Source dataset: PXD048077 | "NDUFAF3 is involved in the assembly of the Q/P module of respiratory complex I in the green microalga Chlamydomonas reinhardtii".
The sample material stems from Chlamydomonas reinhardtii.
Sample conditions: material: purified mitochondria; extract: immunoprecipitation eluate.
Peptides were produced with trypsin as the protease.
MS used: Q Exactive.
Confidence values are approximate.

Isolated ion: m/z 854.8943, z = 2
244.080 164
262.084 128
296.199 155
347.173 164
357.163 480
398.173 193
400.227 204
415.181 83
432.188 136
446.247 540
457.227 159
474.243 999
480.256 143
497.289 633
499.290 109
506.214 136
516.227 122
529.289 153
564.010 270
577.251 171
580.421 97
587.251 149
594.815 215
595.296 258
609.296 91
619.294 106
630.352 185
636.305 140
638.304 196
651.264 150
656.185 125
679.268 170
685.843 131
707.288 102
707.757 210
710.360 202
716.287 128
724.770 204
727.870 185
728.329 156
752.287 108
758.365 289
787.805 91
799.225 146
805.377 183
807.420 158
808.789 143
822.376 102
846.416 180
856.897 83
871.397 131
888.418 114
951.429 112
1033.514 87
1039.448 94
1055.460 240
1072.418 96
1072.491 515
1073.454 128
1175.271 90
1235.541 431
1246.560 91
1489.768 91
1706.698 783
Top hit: C(+57.02)TLVYGQM(+15.99)NEPPGAR
Confidence: strong, 90%
Also possible: nothing close
Backbone bonds with an ion: 6 of 14
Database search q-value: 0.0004
Taxon: Chlamydomonas reinhardtii
Observed mass: 1707.774 Da
Residues the ladder does not order: C1-T2, L3-V4, G6-Q7, M8-E10, P12-R15
Peak assignments: 474.243 -> b4, 497.289 -> y5, 1072.491 -> y10, 357.163 -> b3-H2O, 1235.541 -> y11, 1055.460 -> y10-NH3, 400.227 -> y4, 347.173 -> a3, 480.256 -> y5-NH3, 262.084 -> b2, 619.294 -> b5-H2O, 822.376 -> b7, 609.296 -> y6-NH3